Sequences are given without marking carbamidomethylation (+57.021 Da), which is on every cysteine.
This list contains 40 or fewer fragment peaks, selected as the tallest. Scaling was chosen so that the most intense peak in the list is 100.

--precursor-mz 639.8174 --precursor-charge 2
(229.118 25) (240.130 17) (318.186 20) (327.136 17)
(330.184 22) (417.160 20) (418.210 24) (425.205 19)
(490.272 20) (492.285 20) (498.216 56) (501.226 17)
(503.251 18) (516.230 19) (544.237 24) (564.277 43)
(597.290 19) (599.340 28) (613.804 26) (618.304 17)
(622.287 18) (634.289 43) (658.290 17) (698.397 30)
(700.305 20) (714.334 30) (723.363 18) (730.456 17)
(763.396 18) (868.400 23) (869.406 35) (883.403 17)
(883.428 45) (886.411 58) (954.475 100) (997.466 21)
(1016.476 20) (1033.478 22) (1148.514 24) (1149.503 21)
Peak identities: 886.411 is b9; 498.216 is b5-H2O; 714.334 is b7; 229.118 is b2; 868.400 is b9-H2O; 1033.478 is b10; 417.160 is EGTE internal; 516.230 is b5; 763.396 is y7
Possible peptides:
  VEGTEPTTAFNL | likely

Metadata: The sample was taken from Homo sapiens. The sample was digested using trypsin.